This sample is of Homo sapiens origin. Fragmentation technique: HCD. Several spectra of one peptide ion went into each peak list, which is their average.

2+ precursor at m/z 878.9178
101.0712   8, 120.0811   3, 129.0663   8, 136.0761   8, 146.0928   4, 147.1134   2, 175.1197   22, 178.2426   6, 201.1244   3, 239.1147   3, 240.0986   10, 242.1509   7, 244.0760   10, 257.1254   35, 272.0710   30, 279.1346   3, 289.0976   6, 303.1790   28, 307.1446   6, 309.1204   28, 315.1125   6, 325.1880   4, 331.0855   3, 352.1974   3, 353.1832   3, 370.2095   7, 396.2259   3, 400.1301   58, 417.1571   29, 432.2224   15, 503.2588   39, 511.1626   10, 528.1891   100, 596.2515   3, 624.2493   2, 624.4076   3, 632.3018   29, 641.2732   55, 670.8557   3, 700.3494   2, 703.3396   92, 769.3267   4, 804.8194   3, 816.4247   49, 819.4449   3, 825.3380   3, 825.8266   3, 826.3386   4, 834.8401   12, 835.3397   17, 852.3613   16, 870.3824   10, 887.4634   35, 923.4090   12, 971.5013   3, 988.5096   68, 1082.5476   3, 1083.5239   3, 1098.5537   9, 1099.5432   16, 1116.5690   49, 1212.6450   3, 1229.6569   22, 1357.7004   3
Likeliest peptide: Q(pyro)C(cam)QQLQTAIAEAEQR
P(correct): 99%
Alternatives: none
Calculated monoisotopic mass: 1755.8210 Da
Source protein: Keratin, type II cytoskeletal 79 (KRT79, Q5XKE5)
Organism: Homo sapiens
Order not shown by the fragments: Q1-C2
Fragment ions: 101.0712 Q immonium; 175.1197 y1; 242.1509 internal QL; 244.0760 a2; 257.1254 internal QQ; 272.0710 b2; 289.0976 internal C(cam)Q; 303.1790 y2; 370.2095 internal QQL; 400.1301 b3; 417.1571 internal C(cam)QQ; 432.2224 y3; 503.2588 y4; 511.1626 b4-NH3; 528.1891 b4; 624.2493 b5-NH3; 632.3018 y5; 641.2732 b5; 703.3396 y6; 769.3267 b6; 816.4247 y7; 870.3824 b7; 887.4634 y8; 923.4090 b8-H2O; 988.5096 y9; 1098.5537 y10-H2O; 1099.5432 y10-NH3; 1116.5690 y10; 1229.6569 y11; 1357.7004 y12